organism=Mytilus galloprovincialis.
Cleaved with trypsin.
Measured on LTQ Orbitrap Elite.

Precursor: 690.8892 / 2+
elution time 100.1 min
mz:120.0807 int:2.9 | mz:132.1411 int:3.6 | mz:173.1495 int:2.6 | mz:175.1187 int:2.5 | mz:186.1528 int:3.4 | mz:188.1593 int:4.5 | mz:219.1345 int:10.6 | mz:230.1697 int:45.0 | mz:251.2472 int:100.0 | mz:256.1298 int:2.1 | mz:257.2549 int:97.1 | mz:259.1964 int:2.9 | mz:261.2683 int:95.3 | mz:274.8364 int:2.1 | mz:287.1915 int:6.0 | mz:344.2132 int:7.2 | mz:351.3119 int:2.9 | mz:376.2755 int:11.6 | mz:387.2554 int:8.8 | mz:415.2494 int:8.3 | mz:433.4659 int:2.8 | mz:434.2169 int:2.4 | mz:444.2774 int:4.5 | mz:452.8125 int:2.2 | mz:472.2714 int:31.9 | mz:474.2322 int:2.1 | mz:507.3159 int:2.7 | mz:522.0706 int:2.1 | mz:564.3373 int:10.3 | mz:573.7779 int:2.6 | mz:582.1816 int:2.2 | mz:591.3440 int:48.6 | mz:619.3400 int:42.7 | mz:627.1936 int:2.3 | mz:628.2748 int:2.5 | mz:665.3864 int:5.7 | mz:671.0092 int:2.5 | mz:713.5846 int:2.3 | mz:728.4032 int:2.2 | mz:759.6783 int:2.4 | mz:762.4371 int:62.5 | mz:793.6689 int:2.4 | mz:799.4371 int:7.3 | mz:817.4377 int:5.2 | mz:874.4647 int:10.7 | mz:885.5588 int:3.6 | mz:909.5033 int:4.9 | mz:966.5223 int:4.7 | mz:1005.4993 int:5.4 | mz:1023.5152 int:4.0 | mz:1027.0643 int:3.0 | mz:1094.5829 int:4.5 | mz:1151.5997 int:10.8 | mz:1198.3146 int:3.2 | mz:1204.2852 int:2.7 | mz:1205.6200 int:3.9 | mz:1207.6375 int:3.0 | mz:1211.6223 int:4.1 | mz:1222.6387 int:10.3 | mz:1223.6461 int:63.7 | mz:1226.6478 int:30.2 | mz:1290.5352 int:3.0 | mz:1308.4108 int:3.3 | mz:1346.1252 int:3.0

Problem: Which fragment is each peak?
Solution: y5+ 762.4371, a5+ 591.3440, cleaved tag 230.1697, b5+ 619.3400, b4+ 472.2714, y1+ 376.2755, b8+ 874.4647, y3+ 564.3373, a3+ 387.2554, b3+ 415.2494, b7-H2O+ 799.4371, b2+ 344.2132, b1+ 287.1915, y4+ 665.3864, b9+ 1005.4993, b7+ 817.4377, y6+ 909.5033, y7+ 966.5223, a4+ 444.2774, y9+ 1094.5829, F immonium 120.0807, a1+ 259.1964, y2+ 507.3159, int PTG 256.1298

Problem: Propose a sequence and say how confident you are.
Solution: [TMT6plex]-GGAGFPTGMK[TMT6plex]
Confidence in the match: almost certain

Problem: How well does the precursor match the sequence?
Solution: Against the calculated m/z of 690.8891, the error is +0.1 ppm.

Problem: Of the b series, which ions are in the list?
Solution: b1, b2, b3, b4, b5, b7, b8 and b9.

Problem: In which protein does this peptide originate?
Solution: NADH dehydrogenase [ubiquinone] flavoprotein 1, mitochondrial (MGAL_10B050832, A0A8B6BFI3), residues 94 to 103.